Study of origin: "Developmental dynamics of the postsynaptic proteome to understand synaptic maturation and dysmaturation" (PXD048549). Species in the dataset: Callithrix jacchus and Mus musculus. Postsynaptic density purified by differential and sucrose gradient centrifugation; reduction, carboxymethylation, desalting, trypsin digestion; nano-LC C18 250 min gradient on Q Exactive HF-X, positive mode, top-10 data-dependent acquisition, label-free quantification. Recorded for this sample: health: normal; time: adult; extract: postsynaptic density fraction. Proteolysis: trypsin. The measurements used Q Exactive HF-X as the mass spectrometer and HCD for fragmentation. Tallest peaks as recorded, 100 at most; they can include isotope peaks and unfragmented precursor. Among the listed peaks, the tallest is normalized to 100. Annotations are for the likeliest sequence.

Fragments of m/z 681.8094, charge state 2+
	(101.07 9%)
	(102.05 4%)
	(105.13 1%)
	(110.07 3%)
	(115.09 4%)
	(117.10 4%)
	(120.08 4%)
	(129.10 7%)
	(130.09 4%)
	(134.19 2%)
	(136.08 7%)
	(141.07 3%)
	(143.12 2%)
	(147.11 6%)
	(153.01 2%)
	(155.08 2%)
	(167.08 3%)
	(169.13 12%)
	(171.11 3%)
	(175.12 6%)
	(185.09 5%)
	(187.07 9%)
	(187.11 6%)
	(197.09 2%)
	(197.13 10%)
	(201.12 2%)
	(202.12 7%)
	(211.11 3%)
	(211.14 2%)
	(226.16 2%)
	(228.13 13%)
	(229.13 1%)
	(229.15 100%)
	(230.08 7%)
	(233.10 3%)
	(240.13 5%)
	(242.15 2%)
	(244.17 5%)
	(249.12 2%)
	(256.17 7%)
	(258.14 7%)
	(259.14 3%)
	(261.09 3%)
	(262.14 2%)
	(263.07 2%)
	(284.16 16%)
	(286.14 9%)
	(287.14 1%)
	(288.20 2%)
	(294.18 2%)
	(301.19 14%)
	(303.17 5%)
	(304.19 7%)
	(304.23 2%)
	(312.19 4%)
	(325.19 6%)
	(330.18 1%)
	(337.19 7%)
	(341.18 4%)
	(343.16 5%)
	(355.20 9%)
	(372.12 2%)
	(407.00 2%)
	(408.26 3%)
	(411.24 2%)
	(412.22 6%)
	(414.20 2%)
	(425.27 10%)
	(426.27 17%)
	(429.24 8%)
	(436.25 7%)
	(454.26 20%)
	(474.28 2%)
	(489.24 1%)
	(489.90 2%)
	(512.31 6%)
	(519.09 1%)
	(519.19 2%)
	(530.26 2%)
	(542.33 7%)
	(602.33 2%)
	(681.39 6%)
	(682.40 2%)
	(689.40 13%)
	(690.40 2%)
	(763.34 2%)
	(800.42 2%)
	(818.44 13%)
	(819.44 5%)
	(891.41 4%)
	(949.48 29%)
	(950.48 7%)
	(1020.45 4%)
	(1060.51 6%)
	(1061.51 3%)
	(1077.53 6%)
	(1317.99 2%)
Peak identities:
175.12 → y1
288.20 → y2
474.28 → y3
763.34 → y5
891.41 → y6
1020.45 → y7
230.08 → b2
343.16 → b3
101.07 → immonium Q
102.05 → immonium E
Putative peptide: NDLEQC[Carboxymethyl]QWIR, probability 0.65